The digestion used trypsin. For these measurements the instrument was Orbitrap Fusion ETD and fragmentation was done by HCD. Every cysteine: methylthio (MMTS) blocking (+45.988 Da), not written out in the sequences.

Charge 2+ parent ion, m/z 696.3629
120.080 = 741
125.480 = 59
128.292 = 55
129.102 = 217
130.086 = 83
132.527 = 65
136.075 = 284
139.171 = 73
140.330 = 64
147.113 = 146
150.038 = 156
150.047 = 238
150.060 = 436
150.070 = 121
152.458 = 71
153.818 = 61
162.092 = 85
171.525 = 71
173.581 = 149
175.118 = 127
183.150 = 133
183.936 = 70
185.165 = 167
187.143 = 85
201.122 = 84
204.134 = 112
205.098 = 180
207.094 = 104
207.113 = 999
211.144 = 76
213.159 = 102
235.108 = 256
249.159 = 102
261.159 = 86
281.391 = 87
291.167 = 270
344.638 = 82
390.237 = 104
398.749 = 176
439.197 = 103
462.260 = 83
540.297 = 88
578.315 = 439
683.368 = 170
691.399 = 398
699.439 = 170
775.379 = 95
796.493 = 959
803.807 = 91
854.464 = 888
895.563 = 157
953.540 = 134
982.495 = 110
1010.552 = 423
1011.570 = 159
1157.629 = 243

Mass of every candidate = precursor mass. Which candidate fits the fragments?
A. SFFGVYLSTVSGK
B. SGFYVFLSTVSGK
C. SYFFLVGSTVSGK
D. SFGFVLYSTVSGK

The peptide is SFFGVYLSTVSGK (A).

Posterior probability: 0.99
Fragment assignments: 120.08 = F immonium | 129.10 = y1-H2O | 130.09 = y1-NH3 | 136.08 = Y immonium | 147.11 = y1 | 201.12 = internal LS | 204.13 = y2 | 205.10 = internal FG | 207.11 = a2 | 235.11 = b2 | 291.17 = y3 | 390.24 = y4 | 439.20 = b4 | 578.32 = y6 | 691.40 = y7 | 854.46 = y8 | 953.54 = y9 | 1010.55 = y10 | 1157.63 = y11